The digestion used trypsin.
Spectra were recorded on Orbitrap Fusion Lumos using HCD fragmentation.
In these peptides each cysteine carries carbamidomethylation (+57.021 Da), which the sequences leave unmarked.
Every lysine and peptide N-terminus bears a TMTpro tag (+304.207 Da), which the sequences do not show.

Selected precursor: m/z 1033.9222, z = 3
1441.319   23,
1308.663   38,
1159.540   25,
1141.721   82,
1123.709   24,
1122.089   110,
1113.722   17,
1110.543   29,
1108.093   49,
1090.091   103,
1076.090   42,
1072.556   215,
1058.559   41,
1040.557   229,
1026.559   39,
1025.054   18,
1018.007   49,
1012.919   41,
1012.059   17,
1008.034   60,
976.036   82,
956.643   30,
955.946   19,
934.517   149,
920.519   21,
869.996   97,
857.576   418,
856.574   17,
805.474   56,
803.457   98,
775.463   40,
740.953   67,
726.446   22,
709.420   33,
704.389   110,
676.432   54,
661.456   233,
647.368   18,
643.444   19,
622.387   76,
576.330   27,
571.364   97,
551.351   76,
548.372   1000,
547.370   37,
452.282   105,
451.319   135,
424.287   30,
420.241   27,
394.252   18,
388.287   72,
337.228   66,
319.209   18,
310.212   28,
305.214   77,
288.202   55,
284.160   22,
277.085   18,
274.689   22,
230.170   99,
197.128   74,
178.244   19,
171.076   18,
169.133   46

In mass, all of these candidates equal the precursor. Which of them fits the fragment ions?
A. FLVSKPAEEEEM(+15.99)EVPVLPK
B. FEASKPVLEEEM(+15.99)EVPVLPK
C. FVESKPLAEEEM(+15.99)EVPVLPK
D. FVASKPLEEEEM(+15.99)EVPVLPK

Best fit: D

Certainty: 0.99
Fragment annotation:
* 451.319 = y1
* 548.372 = y2
* 274.689 = y2²⁺
* 661.456 = y3
* 857.576 = y5
* 956.643 = y6
* 452.282 = b1
* 551.351 = b2
* 622.387 = b3
* 709.420 = b4
* 1141.721 = b5
* 571.364 = b5²⁺
* 676.432 = b7²⁺
* 740.953 = b8²⁺
* 805.474 = b9²⁺
* 869.996 = b10²⁺
* 934.517 = b11²⁺
* 1008.034 = b12²⁺
* 1072.556 = b13²⁺
* 1122.089 = b14²⁺
* 643.444 = y3-H2O
* 1123.709 = b5-H2O
* 424.287 = a1
* 1113.722 = a5
* 169.133 = int. VP-CO
* 197.128 = int. VP
* 277.085 = int. EM(+15.99)
* 310.212 = int. PVL
* 305.214 = tag ion